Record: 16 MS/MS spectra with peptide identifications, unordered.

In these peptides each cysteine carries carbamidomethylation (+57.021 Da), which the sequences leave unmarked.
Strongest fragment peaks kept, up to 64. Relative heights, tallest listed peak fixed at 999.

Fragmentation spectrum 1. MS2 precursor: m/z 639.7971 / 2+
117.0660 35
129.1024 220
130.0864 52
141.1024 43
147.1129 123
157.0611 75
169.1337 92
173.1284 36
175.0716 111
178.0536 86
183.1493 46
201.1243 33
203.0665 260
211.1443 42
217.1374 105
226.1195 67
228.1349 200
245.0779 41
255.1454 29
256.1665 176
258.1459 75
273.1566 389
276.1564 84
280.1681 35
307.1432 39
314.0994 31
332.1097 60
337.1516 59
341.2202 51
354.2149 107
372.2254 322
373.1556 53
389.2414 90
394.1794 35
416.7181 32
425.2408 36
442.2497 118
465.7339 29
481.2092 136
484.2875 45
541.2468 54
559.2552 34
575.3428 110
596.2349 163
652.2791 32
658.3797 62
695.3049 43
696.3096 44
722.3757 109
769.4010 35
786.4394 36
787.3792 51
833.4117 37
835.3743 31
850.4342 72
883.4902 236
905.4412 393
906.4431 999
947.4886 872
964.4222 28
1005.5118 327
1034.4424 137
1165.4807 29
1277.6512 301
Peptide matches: {"SDEPQM[+15.9949]SVLEK": "99%"}
Bonds covered: 8 of 10
Taxon: Mus musculus
Fragment matches:
- y1+, 147.11
- y2+, 276.16
- y3+, 389.24
- y5+, 575.34
- y6+, 722.38
- y7+, 850.43
- y8+, 947.49
- b2+, 203.07
- b3+, 332.11
- y1-H2O+, 129.10
- y1-NH3+, 130.09
- y2-H2O+, 258.15
- y6-CH4SO+, 658.38
- y7-CH4SO+, 786.44
- y7-NH3+, 833.41
- y7-H2O++, 416.72
- y8-CH4SO+, 883.49
- y8-NH3++, 465.73
- b3-H2O+, 314.10
- a2+, 175.07
- int(PQM[+15.9949]), 373.16
- int(PQM[+15.9949]SV), 559.26

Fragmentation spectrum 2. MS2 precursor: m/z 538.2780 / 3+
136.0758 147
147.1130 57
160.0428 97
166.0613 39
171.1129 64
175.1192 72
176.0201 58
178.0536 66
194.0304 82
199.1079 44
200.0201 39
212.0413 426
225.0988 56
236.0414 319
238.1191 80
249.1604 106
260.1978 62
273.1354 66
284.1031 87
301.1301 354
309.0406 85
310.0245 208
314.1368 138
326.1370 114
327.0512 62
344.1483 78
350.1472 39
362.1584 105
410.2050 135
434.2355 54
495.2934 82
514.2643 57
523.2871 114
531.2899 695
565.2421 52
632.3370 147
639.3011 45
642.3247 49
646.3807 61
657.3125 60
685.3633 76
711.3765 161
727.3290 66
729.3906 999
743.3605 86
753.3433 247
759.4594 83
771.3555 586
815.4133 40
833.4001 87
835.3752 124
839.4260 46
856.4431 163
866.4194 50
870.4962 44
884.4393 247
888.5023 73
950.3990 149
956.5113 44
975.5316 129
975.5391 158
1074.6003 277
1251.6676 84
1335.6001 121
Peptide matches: {"HSHPPTNLPTPASTR": "99%"}
Bonds covered: 9 of 14
Taxon: Mus musculus
Fragment matches:
- y1+, 175.12
- y4+, 434.24
- y5+, 531.29
- y6+, 632.34
- y7+, 729.39
- y9+, 956.51
- y12+, 1251.67
- b2+, 225.10
- b3+, 362.16
- b6+, 657.31
- b7+, 771.36
- b8+, 884.44
- y5-NH3+, 514.26
- y7-H2O+, 711.38
- b3-H2O+, 344.15
- b6-H2O+, 639.30
- b7-H2O+, 753.34
- a7+, 743.36
- a8+, 856.44
- int(PT-CO), 171.11
- int(PT), 199.11
- int(PPTN), 410.21
- int(PPTNL), 523.29

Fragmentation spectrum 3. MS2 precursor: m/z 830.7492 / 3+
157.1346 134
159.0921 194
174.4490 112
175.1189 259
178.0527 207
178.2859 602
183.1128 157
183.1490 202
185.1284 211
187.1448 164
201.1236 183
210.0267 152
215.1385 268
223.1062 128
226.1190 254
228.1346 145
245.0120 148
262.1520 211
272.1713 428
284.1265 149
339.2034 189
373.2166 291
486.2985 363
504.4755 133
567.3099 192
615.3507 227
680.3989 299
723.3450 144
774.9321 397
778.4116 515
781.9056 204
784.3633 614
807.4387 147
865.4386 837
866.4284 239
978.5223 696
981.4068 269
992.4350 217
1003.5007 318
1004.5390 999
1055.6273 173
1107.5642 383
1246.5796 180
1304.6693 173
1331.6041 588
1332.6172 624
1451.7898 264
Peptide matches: {"ALLSTPNGAPDGTSTEISYEITPR": "90%"}
Bonds covered: 10 of 23
Taxon: Mus musculus
Fragment matches:
- y1+, 175.12
- y2+, 272.17
- y3+, 373.22
- y5+, 615.35
- y6+, 778.41
- y7+, 865.44
- y8+, 978.52
- y9+, 1107.56
- b2+, 185.13
- b5+, 486.30
- b9-H2O+, 807.44
- a2+, 157.13
- int(GAP), 226.12
- int(APD), 284.13

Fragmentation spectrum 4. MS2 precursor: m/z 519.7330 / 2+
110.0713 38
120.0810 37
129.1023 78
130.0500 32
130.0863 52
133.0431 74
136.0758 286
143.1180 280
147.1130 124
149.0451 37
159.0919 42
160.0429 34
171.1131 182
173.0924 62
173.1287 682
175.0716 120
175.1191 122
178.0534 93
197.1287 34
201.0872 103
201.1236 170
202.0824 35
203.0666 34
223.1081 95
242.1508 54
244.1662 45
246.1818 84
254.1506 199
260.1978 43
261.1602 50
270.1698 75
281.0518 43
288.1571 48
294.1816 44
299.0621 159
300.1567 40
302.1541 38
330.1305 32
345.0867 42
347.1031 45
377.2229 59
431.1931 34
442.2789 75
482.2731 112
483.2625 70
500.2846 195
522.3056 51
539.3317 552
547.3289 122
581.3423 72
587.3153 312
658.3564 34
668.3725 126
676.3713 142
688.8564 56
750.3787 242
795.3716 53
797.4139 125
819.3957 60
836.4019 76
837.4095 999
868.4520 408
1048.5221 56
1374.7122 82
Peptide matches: {"DSCEGLMVK": "90%"}
Bonds covered: 6 of 8
Taxon: Mus musculus
Fragment matches:
- y1+, 147.11
- y2+, 246.18
- y3+, 377.22
- y5+, 547.33
- y6+, 676.37
- y7+, 836.40
- b2+, 203.07
- y1-H2O+, 129.10
- y1-NH3+, 130.09
- y6-H2O+, 658.36
- b3-H2O+, 345.09
- a2+, 175.07
- C(cam) immonium, 133.04

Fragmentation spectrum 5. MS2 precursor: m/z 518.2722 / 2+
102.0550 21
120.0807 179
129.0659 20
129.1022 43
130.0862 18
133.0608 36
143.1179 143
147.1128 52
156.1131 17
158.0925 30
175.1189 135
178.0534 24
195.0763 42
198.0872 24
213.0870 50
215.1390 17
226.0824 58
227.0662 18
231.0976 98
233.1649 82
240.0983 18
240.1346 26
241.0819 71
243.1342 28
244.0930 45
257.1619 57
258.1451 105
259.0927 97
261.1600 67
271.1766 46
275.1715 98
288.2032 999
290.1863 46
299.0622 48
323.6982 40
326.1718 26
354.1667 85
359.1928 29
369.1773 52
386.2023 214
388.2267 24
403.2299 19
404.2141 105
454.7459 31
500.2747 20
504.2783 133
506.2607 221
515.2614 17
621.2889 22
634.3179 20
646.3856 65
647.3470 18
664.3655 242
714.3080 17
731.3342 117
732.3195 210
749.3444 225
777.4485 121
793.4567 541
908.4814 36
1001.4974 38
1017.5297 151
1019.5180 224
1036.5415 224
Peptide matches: {"EELFIEQK": "99%"}
Bonds covered: 5 of 7
Taxon: Mus musculus
Fragment matches:
- y1+, 147.11
- y2+, 275.17
- y3+, 404.21
- y5+, 664.37
- y6+, 777.45
- b2+, 259.09
- y1-H2O+, 129.10
- y1-NH3+, 130.09
- y2-H2O+, 257.16
- y2-NH3+, 258.15
- y3-H2O+, 386.20
- y4-NH3+, 500.27
- b2-H2O+, 241.08
- b3-H2O+, 354.17
- a1+, 102.06
- a2+, 231.10
- F immonium, 120.08

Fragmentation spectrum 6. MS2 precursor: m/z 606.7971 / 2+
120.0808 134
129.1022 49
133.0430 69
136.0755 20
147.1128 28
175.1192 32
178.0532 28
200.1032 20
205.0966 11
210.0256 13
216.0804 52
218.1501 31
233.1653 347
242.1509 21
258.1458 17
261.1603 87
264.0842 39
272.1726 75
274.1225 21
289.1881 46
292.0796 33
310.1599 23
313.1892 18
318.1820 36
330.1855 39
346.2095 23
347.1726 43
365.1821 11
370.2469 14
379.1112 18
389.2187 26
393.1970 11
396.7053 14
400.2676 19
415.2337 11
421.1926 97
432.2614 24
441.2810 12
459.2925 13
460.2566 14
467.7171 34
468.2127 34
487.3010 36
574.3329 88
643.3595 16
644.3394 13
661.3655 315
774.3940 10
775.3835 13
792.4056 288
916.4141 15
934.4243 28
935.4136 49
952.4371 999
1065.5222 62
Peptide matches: {"FICMSSSKPR": "99%"}
Bonds covered: 9 of 9
Taxon: Mus musculus
Fragment matches:
- y1+, 175.12
- y2+, 272.17
- y3+, 400.27
- y4+, 487.30
- y5+, 574.33
- y6+, 661.37
- y7+, 792.41
- y7++, 396.71
- y8+, 952.44
- y9+, 1065.52
- b2+, 261.16
- b3+, 421.19
- y6-H2O+, 643.36
- y6-NH3+, 644.34
- y7-H2O+, 774.39
- y7-NH3+, 775.38
- y8-H2O+, 934.42
- y8-NH3+, 935.41
- y8-H2O++, 467.72
- y8-NH3++, 468.21
- a2+, 233.17
- a3+, 393.20
- int(CM-CO), 264.08
- int(IC), 274.12
- int(CM), 292.08
- int(SKP), 313.19
- int(CMS), 379.11
- F immonium, 120.08
- C(cam) immonium, 133.04

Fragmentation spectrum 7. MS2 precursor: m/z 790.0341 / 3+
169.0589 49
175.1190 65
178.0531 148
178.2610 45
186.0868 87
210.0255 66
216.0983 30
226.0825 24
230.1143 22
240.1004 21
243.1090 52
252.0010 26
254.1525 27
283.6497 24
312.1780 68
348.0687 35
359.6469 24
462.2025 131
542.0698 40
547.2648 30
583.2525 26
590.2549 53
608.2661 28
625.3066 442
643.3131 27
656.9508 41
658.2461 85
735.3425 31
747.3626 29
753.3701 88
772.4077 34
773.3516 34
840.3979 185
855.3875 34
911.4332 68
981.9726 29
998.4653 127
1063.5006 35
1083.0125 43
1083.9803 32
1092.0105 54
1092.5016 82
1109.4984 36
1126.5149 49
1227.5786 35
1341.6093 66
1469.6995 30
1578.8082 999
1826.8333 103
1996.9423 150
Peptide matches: {"GQGEGLTQQQNTQSASQPSEHR": "99%"}
Bonds covered: 16 of 21
Taxon: Mus musculus
Fragment matches:
- y1+, 175.12
- y2+, 312.18
- y5+, 625.31
- y6+, 753.37
- y7+, 840.40
- y8+, 911.43
- y9+, 998.47
- y10+, 1126.51
- y11+, 1227.58
- y12+, 1341.61
- y13++, 735.34
- y16+, 1826.83
- y18+, 1996.94
- y19++, 1063.50
- y20++, 1092.01
- b2+, 186.09
- b3+, 243.11
- b7+, 643.31
- y10-NH3+, 1109.50
- y20-H2O++, 1083.01
- b2-NH3+, 169.06
- b3-NH3+, 226.08
- int(NT), 216.10
- int(TQ), 230.11

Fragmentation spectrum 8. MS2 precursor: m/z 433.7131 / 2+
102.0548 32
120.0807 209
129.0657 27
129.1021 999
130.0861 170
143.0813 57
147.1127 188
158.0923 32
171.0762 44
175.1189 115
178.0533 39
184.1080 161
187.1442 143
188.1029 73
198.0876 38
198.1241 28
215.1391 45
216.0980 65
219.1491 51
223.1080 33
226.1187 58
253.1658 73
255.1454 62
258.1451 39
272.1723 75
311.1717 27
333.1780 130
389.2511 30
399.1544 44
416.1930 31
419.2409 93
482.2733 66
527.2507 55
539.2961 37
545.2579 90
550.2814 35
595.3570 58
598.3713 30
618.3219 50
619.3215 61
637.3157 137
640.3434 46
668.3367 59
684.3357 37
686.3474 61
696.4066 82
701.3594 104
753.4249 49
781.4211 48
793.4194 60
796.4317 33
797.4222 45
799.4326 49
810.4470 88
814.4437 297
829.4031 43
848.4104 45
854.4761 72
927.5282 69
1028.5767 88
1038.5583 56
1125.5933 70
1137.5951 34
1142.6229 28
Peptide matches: {"QTSMFPR": "90%"}
Bonds covered: 5 of 6
Taxon: Mus musculus
Fragment matches:
- y1+, 175.12
- y2+, 272.17
- y3+, 419.24
- y4+, 550.28
- y5+, 637.32
- y1-NH3+, 158.09
- y2-NH3+, 255.15
- F immonium, 120.08

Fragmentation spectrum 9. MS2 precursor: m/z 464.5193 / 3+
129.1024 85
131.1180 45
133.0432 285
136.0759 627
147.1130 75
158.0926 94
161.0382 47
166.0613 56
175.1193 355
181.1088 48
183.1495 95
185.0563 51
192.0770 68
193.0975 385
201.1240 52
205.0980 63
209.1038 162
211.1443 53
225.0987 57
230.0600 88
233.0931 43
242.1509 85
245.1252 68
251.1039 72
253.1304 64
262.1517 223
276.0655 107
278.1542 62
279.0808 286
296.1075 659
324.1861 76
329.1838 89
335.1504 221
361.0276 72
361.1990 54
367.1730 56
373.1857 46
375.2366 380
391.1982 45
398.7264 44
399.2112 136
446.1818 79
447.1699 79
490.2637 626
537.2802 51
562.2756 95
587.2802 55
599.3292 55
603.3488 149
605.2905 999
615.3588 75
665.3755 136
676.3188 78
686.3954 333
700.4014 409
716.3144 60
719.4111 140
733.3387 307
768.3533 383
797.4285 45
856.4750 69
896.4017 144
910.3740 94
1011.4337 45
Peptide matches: {"GYCDYGNYHSR": "99%"}
Bonds covered: 8 of 10
Fragment matches:
- y1+, 175.12
- y2+, 262.15
- y3+, 399.21
- y4+, 562.28
- y5+, 676.32
- y6+, 733.34
- y6++, 367.17
- y7+, 896.40
- y8+, 1011.43
- y1-NH3+, 158.09
- y2-NH3+, 245.13
- y6-NH3+, 716.31
- a2+, 193.10
- C(cam) immonium, 133.04
- Y immonium, 136.08

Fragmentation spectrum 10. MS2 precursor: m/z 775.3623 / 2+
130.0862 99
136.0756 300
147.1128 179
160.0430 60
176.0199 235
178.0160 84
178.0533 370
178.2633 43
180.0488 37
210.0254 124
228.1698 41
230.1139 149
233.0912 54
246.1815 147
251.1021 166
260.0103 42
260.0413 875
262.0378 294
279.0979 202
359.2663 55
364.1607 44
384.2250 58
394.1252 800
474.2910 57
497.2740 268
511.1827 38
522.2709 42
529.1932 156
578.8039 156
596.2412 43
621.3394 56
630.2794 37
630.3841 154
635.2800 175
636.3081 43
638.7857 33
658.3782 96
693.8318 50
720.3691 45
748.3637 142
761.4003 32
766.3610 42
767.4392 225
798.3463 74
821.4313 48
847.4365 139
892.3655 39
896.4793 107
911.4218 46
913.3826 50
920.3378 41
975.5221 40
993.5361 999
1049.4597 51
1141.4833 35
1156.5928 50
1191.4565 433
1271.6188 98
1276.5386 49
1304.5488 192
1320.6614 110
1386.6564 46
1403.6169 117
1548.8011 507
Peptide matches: {"YDDYPEHGVDIVK": "99%"}
Bonds covered: 11 of 12
Taxon: Mus musculus
Fragment matches:
- y1+, 147.11
- y2+, 246.18
- y3+, 359.27
- y4+, 474.29
- y6+, 630.38
- y7+, 767.44
- y7++, 384.23
- y8+, 896.48
- y9+, 993.54
- y9++, 497.27
- y10+, 1156.59
- y10++, 578.80
- y11+, 1271.62
- y11++, 636.31
- y12+, 1386.66
- y12++, 693.83
- b2+, 279.10
- b3+, 394.13
- b7+, 920.34
- b10+, 1191.46
- b10++, 596.24
- b11+, 1304.55
- b12+, 1403.62
- y1-NH3+, 130.09
- y2-H2O+, 228.17
- y9-H2O+, 975.52
- a2+, 251.10
- p-H2O++, 766.36
- int(PEH), 364.16
- int(PEHGVD), 635.28
- Y immonium, 136.08

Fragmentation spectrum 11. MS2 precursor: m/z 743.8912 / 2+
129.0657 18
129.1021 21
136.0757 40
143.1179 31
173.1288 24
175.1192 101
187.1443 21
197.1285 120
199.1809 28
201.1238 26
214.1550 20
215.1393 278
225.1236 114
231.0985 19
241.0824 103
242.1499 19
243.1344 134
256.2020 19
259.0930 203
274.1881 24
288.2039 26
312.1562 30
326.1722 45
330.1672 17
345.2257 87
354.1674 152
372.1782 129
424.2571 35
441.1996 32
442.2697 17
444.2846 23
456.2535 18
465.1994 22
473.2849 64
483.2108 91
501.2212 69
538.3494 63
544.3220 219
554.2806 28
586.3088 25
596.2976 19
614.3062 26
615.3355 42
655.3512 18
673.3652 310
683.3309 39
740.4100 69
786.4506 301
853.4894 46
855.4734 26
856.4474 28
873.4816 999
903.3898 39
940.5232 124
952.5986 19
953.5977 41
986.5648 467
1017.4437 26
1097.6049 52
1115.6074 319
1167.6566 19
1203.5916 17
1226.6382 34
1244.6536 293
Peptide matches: {"ELEELSLEAQGIR": "99%"}
Bonds covered: 11 of 12
Taxon: Mus musculus
Fragment matches:
- y1+, 175.12
- y2+, 288.20
- y3+, 345.23
- y4+, 473.28
- y5+, 544.32
- y6+, 673.37
- y7+, 786.45
- y8+, 873.48
- y9+, 986.56
- y10+, 1115.61
- y11+, 1244.65
- b2+, 243.13
- b3+, 372.18
- b4+, 501.22
- b5+, 614.31
- y4-NH3+, 456.25
- y6-H2O+, 655.35
- y8-H2O+, 855.47
- y8-NH3+, 856.45
- y10-H2O+, 1097.60
- y11-H2O+, 1226.64
- b2-H2O+, 225.12
- b3-H2O+, 354.17
- b4-H2O+, 483.21
- b5-H2O+, 596.30
- b6-H2O+, 683.33
- a2+, 215.14
- a5+, 586.31
- int(LS-CO), 173.13
- int(LS), 201.12
- int(EE-CO), 231.10
- int(EE-H2O), 241.08
- int(EE), 259.09
- int(ELS-H2O), 312.16
- int(ELS), 330.17

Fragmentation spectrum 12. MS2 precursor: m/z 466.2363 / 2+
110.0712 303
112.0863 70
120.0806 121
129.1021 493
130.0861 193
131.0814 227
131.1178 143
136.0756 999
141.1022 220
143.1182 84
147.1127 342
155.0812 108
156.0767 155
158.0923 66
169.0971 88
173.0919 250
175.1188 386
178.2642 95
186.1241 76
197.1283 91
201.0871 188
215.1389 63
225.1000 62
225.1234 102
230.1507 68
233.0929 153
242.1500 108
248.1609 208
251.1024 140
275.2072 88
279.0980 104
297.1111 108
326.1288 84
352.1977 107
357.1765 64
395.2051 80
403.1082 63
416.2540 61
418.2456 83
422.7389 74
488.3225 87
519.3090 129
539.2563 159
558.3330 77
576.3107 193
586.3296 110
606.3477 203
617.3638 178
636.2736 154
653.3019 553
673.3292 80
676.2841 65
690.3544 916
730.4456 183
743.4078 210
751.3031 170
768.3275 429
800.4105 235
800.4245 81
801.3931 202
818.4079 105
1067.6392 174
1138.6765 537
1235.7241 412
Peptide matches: {"MGHSASLTK": "90%"}
Bonds covered: 6 of 8
Taxon: Mus musculus
Fragment matches:
- y1+, 147.11
- y2+, 248.16
- y5+, 519.31
- y6+, 606.35
- y7+, 743.41
- y8+, 800.42
- b3+, 326.13
- y1-H2O+, 129.10
- y1-NH3+, 130.09
- y2-H2O+, 230.15
- H immonium, 110.07

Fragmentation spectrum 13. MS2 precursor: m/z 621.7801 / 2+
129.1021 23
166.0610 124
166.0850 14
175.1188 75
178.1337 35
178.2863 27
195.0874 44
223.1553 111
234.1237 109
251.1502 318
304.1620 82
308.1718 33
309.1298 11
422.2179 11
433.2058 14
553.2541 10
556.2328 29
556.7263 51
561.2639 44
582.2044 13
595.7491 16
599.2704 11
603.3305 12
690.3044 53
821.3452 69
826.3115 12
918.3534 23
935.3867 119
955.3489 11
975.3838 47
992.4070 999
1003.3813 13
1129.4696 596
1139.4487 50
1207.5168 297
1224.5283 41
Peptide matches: {"LHGNMEQEER": "99%"}
Bonds covered: 9 of 9
Taxon: Mus musculus
Fragment matches:
- y1+, 175.12
- y2+, 304.16
- y3+, 433.21
- y4+, 561.26
- y5+, 690.30
- y6+, 821.35
- y7+, 935.39
- y8+, 992.41
- y9+, 1129.47
- b2+, 251.15
- b3+, 308.17
- b4+, 422.22
- b5+, 553.25
- y7-NH3+, 918.35
- y8-NH3+, 975.38
- y9-H2O++, 556.23
- y9-NH3++, 556.73
- a2+, 223.16
- int(HG), 195.09
- int(HGN), 309.13

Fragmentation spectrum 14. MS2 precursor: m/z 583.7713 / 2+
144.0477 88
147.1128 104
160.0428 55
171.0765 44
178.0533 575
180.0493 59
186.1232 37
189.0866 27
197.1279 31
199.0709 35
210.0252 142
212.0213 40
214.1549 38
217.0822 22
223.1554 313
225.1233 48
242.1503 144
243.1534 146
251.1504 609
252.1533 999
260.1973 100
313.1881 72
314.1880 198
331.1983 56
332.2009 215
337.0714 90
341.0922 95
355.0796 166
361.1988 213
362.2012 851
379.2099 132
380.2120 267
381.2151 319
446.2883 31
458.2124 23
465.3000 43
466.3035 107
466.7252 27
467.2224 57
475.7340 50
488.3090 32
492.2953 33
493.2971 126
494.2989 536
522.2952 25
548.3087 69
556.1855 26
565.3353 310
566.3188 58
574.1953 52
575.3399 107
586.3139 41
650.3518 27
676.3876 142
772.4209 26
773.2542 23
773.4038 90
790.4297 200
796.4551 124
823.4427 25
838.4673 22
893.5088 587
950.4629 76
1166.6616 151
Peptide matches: {"ESCNTSEVIK": "90%"}
Bonds covered: 7 of 9
Taxon: Mus musculus
Fragment matches:
- y1+, 147.11
- y2+, 260.20
- y4+, 488.31
- y5+, 575.34
- y6+, 676.39
- y7+, 790.43
- y8+, 950.46
- y8++, 475.73
- b2+, 217.08
- y7-H2O+, 772.42
- y7-NH3+, 773.40
- y8-H2O++, 466.73
- y8-NH3++, 467.22
- b2-H2O+, 199.07
- b5-H2O+, 574.20
- a2+, 189.09

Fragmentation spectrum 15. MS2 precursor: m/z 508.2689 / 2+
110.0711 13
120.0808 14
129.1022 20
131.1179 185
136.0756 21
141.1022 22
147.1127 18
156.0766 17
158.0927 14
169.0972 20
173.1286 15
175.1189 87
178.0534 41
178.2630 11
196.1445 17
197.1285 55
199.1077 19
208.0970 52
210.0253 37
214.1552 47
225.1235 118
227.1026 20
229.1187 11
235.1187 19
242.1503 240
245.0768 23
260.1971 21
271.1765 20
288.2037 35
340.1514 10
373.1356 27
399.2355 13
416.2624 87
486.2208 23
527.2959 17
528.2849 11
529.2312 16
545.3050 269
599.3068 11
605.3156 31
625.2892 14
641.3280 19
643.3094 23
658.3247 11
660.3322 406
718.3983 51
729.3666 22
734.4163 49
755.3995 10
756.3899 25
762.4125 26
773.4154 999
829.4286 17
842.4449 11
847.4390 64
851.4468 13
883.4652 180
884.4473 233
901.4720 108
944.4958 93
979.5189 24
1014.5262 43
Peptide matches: {"APELTDELK": "90%"}
Bonds covered: 6 of 8
Taxon: Mus musculus
Fragment matches:
- y1+, 147.11
- y2+, 260.20
- y5+, 605.32
- y6+, 718.40
- y7+, 847.44
- y8+, 944.50
- b2+, 169.10
- y1-H2O+, 129.10
- y7-H2O+, 829.43
- a2+, 141.10

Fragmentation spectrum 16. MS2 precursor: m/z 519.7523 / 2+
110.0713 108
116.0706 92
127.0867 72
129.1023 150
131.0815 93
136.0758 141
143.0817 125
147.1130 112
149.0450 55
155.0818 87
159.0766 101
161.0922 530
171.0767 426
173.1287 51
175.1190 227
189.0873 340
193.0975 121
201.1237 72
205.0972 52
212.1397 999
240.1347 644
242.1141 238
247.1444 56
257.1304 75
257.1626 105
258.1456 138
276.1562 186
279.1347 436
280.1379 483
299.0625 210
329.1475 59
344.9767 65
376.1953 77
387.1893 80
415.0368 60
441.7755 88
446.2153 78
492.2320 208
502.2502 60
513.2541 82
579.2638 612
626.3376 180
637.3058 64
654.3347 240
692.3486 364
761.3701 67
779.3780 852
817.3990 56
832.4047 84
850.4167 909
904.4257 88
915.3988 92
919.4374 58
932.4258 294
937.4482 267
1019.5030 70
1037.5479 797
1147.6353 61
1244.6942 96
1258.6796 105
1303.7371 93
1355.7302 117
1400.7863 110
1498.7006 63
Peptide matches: {"TSASLSSEEK": "99%"}
Bonds covered: 8 of 9
Taxon: Mus musculus
Fragment matches:
- y1+, 147.11
- y2+, 276.16
- y4+, 492.23
- y5+, 579.26
- y6+, 692.35
- y7+, 779.38
- y8+, 850.42
- y9+, 937.45
- b2+, 189.09
- y1-H2O+, 129.10
- y2-H2O+, 258.15
- y3-H2O+, 387.19
- y7-H2O+, 761.37
- y8-H2O+, 832.40
- y9-H2O+, 919.44
- b2-H2O+, 171.08
- b3-H2O+, 242.11
- b4-H2O+, 329.15
- a2+, 161.09
- int(SA-CO), 131.08
- int(SA), 159.08
- int(SL-CO), 173.13
- int(SL), 201.12

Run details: Derived from Mus musculus. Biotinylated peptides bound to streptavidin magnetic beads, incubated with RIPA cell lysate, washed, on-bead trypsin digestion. The proteins were cleaved with trypsin. Analysis was carried out on Orbitrap Fusion Lumos. Note that fragments of known charge are reported as if singly charged.